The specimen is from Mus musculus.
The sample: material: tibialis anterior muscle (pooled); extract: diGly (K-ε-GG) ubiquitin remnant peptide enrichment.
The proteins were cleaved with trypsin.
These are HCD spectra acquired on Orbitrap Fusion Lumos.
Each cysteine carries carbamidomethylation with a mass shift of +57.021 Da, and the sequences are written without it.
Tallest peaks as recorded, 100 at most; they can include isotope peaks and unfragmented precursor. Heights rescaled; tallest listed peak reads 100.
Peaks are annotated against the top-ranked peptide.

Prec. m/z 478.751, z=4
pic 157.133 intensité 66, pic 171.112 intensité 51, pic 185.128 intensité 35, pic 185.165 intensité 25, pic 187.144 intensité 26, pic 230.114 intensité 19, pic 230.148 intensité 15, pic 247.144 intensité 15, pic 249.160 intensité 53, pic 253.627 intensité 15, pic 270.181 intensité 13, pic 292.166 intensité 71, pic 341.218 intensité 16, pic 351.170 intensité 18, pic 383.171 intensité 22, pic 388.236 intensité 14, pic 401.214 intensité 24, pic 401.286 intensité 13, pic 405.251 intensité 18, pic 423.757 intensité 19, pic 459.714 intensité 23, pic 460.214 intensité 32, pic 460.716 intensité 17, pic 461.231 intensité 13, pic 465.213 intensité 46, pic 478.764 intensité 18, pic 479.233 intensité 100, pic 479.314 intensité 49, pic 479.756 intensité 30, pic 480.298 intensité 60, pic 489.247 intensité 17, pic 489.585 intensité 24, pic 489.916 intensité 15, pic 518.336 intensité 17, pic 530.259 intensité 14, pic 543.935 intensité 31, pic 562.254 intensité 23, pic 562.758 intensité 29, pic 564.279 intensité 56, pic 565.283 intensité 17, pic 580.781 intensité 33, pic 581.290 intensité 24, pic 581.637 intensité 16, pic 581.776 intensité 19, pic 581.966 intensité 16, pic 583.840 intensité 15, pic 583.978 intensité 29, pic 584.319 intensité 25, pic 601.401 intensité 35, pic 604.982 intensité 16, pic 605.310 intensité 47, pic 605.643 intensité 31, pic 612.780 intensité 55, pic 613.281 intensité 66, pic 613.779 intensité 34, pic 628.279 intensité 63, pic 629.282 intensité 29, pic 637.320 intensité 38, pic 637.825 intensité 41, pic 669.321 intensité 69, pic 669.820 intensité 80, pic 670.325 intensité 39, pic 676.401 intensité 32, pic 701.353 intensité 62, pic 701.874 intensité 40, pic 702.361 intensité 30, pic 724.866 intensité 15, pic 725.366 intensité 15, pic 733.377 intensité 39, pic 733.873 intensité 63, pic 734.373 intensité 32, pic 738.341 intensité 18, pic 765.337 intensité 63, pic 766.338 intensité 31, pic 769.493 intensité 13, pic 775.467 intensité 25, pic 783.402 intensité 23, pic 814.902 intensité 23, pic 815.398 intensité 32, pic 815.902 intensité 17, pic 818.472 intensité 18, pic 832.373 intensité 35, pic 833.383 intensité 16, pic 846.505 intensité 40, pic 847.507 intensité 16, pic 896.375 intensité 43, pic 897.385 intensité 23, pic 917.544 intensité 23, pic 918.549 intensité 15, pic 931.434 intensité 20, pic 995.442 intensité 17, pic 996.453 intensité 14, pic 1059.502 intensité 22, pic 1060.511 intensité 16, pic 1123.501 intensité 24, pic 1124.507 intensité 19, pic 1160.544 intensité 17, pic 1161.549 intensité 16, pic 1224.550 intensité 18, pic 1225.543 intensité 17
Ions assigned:
y(4): 465.213
y(5): 628.279
y(6): 765.337
y(6)++: 383.171
y(7): 896.375
y(8): 995.442
y(10): 1123.501
y(10)++: 562.254
y(11): 1224.550
y(11)++: 612.780
y(12)++: 669.321
y(13)+++: 489.247
y(14)++: 814.902
y(16)+++: 604.982
b(2): 171.112
b(8): 846.505
b(8)++: 423.757
b(9): 917.544
y(2)-CH4SO: 230.148
y(4)-CH4SO: 401.214
y(5)-CH4SO: 564.279
y(6)-CH4SO++: 351.170
y(7)-CH4SO: 832.373
y(10)-CH4SO: 1059.502
y(10)-CH4SO++: 530.259
y(11)-CH4SO: 1160.544
y(11)-CH4SO++: 580.781
y(12)-CH4SO++: 637.320
TGA internal: 230.114
IYK internal: 405.251
IYKL internal: 518.336
y(13)+++ M+1: 489.585
y(13)+++ M+2: 489.916
y(10)++ M+1: 562.758
y(5)-CH4SO M+1: 565.283
y(11)++ M+1: 613.281
y(11)++ M+2: 613.779
y(5) M+1: 629.282
y(12)-CH4SO++ M+1: 637.825
y(12)++ M+1: 669.820
y(12)++ M+2: 670.325
y(6) M+1: 766.338
y(14)++ M+1: 815.398
y(14)++ M+2: 815.902
y(7)-CH4SO M+1: 833.383
b(8) M+1: 847.507
y(7) M+1: 897.385
b(9) M+1: 918.549
y(8) M+1: 996.453
y(10)-CH4SO M+1: 1060.511
y(10) M+1: 1124.507
y(11)-CH4SO M+1: 1161.549
y(11) M+1: 1225.543
First choice: VAIYKLTGAVMHYGNM[+15.9949]K [0.99]
Matched intensity: 52%
Bond coverage: 13 of 16
Precursor neutral mass: 1910.975 Da